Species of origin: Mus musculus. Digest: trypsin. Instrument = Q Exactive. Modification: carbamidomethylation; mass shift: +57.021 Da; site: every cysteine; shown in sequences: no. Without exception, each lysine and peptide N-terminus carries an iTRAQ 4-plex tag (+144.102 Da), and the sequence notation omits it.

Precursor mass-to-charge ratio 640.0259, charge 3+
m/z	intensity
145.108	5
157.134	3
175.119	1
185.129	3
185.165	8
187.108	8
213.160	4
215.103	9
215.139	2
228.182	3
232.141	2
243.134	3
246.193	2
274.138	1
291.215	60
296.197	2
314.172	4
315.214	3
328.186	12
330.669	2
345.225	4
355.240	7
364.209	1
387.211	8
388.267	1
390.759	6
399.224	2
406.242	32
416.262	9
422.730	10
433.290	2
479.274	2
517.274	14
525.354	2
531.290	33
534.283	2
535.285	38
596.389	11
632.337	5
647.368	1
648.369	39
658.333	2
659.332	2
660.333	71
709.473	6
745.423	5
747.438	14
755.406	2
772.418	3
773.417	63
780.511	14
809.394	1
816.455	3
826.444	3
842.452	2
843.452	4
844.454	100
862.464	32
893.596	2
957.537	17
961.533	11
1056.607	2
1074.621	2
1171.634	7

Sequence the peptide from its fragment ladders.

The precursor appears at m/z 640.0259 with charge 3+; its neutral mass is 1917.056 Da.

Beginning at water plus a proton (19.018), read the y ions from the C-terminus:
y1 291.215: +272.197 = K(+144.10)
y2 406.242: +115.027 = D
y3 535.285: +129.043 = E
y4 648.369: +113.084 = L/I
y5 747.438: +99.069 = V
y6 862.464: +115.026 = D
y7 961.533: +99.069 = V
y8 1074.621: +113.088 = L/I
The whole peptide (MH+) lies 843.44 above the last y ion, matching an unassigned stretch

Take a proton (1.007) as the start and read the b series from the N-terminus:
b1 232.141: +231.134 = S with the terminal +144.10
b2 345.225: +113.084 = L/I
b3 416.262: +71.037 = A
b4 531.290: +115.028 = D
b5 660.333: +129.043 = E
b6 773.417: +113.084 = L/I
b7 844.454: +71.037 = A
b8 957.537: +113.083 = L/I
b9 1056.607: +99.070 = V
b10 1171.634: +115.027 = D

The matching peptide is SLADELALVDVLEDK; 1917.055 Da is its calculated mass. The ladders do not distinguish L from I.

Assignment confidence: 0.99
Annotation: intact tag = 145.108, internal LA-CO = 157.134, internal LA = 185.129, internal LV-CO = 185.165, internal VD-CO = 187.108, internal LV = 213.160, internal VD = 215.103, internal EL-CO = 215.139, b1 = 232.141, internal EL = 243.134, y1 = 291.215, internal ELA = 314.172, internal LVD = 328.186, b2 = 345.225, a3 = 388.267, internal ALVD = 399.224, y2 = 406.242, b3 = 416.262, y6-H2O++ = 422.730, y3-H2O = 517.274, b4 = 531.290, y3 = 535.285, a5 = 632.337, y4 = 648.369, b5 = 660.333, a6 = 745.423, y5 = 747.438, b6-H2O = 755.406, b6 = 773.417, a7 = 816.455, b7-H2O = 826.444, b7 = 844.454, y6 = 862.464, b8 = 957.537, y7 = 961.533, b9 = 1056.607, y8 = 1074.621, b10 = 1171.634